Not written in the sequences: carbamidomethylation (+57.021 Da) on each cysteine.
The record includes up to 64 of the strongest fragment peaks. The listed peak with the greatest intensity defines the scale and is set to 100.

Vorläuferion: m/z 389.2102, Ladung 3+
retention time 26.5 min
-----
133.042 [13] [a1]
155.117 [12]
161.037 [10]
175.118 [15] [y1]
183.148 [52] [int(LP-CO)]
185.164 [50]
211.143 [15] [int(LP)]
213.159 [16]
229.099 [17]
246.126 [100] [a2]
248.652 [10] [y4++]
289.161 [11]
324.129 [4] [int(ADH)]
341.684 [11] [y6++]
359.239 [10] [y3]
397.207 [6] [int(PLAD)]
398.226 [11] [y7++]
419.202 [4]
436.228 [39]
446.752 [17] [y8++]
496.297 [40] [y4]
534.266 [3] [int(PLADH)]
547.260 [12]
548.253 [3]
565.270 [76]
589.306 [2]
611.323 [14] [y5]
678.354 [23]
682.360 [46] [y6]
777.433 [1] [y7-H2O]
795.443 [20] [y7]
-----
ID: CLPLADHIAR - 99%
Elemental formula: C50H84N16O14S | Calculated mass: 1164.6074 Da | Precursor error: +1.2 ppm | Share of listed intensity explained: 58% | Bond coverage: 7 of 9 | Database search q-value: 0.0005 | From protein: RNA polymerase sigma-F factor (MSMEG_1804, A0QTD8) | Organism: Mycolicibacterium smegmatis | Neutral mass: 1164.609 Da | Order not fixed by the main ion series: C1-L2, I8-A9

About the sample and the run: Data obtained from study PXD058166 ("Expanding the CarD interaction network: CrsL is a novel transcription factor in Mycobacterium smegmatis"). Biological source: Mycolicibacterium smegmatis. Anti-FLAG M2 resin immunoprecipitation from lysates, elution with 3x FLAG peptide, tryptic digestion; nanoLC on Acclaim PepMap100 50 cm column coupled to Orbitrap Fusion Lumos, label-free. Conditions of this sample: material: cells; genotype: CarD-FLAG; treatment: anhydrotetracycline induction; dose: 1 ng/mL anhydrotetracycline; time: stationary phase (24 h); medium: Middlebrook 7H9 with 0.2% glycerol and 0.05% Tween 80; extract: anti-FLAG immunoprecipitation eluate. enzyme=trypsin. Spectra were acquired by HCD fragmentation; the instrument was Orbitrap Fusion Lumos.